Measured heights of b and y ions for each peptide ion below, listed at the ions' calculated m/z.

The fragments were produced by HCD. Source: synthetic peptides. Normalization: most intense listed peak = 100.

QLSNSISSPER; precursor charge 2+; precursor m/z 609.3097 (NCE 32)
175.119 17 y1
242.150 20 b2
329.182 5 b3
401.214 25 y3
488.246 31 y4
545.280 2 y10(2+)
575.278 100 y5
688.362 31 y6
775.394 34 y7
889.437 21 y8
976.469 85 y9
1089.553 6 y10

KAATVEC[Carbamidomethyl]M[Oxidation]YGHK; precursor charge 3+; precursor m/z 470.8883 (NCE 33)
147.113 48 y1
200.139 15 b2
252.632 12 y4(2+)
271.176 21 b3
284.172 56 y2
326.150 13 y5(2+)
341.193 81 y3
372.224 54 b4
406.165 33 y6(2+)
470.686 15 y7(2+)
471.293 71 b5
504.257 100 y4
520.220 19 y8(2+)
570.744 29 y9(2+)
600.335 58 b6
606.263 19 y10(2+)
632.776 13 b11(2+)
641.781 23 y11(2+)
651.292 52 y5
760.366 25 b7
811.323 73 y6
940.365 88 y7
1039.434 17 y8

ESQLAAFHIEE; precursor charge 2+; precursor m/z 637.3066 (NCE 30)
148.060 14 y1
217.082 12 b2
277.103 4 y2
345.140 34 b3
390.187 5 y3
458.225 13 b4
499.259 3 b9(2+)
527.246 57 y4
529.262 6 b5
674.314 39 y5
745.352 62 y6
816.389 100 y7
884.426 4 b8
929.473 51 y8
997.510 4 b9
1057.531 6 y9
1126.553 4 b10
1144.563 4 y10

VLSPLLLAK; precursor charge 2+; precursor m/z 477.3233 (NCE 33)
147.113 7 y1
213.160 51 b2
218.150 10 y2
300.192 9 b3
327.731 28 y6(2+)
331.234 23 y3
371.247 6 y7(2+)
444.318 22 y4
557.402 13 y5
654.455 45 y6
741.487 100 y7
854.571 18 y8

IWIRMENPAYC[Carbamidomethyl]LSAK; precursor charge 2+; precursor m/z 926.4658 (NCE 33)
147.113 35 y1
218.150 35 y2
305.182 55 y3
418.266 25 y4
520.771 20 b8(2+)
556.289 40 b9(2+)
578.297 35 y5
637.821 20 b10(2+)
829.439 30 b6
909.450 55 y8
943.482 100 b7
1111.572 80 b9
1274.635 50 b10
1434.666 30 b11
1634.782 25 b13
1705.819 20 b14

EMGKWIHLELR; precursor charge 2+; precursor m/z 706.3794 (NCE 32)
175.119 34 y1
288.203 40 y2
417.246 16 y3
446.207 7 b4
530.330 20 y4
547.827 10 y8(2+)
576.338 24 y9(2+)
632.286 13 b5
641.858 16 y10(2+)
667.389 100 y5
780.473 72 y6
966.552 95 y7
1124.556 7 b9
1151.668 21 y9

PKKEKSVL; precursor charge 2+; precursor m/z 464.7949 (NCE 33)
132.102 18 y1
226.155 43 b2
231.170 13 y2
306.197 11 b5(2+)
318.202 2 y3
349.713 14 b6(2+)
352.221 2 y6(2+)
354.250 7 b3
399.248 100 b7(2+)
416.269 39 y7(2+)
446.297 20 y4
483.293 13 b4
575.340 21 y5
611.388 19 b5
698.420 12 b6
703.435 96 y6
797.488 14 b7
831.530 45 y7

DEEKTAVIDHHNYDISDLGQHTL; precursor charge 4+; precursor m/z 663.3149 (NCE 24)
132.102 3 y1
233.150 3 y2
245.077 4 b2
278.148 4 y5(2+)
334.690 16 y6(2+)
370.208 15 y3
374.119 2 b3
392.203 4 y7(2+)
435.719 11 y8(2+)
463.885 2 b12(3+)
492.261 3 y9(2+)
498.267 6 y4
518.239 6 b13(3+)
550.594 3 y14(3+)
555.289 90 y5
556.581 100 b14(3+)
594.276 13 b15(3+)
603.262 1 b5
623.287 27 b16(3+)
638.302 6 b11(2+)
661.629 76 b17(3+)
668.373 29 y6
674.299 4 b6
695.323 7 b12(2+)
699.324 5 b18(3+)
718.331 3 b19(3+)
773.368 6 b7
776.855 7 b13(2+)
783.400 29 y7
806.703 1 b21(3+)
834.368 96 b14(2+)
840.386 1 b22(3+)
870.432 35 y8
882.900 2 y15(2+)
886.452 2 b8
890.910 31 b15(2+)
934.427 7 b16(2+)
991.940 54 b17(2+)
1001.479 3 b9
1098.543 1 y10
1138.537 1 b10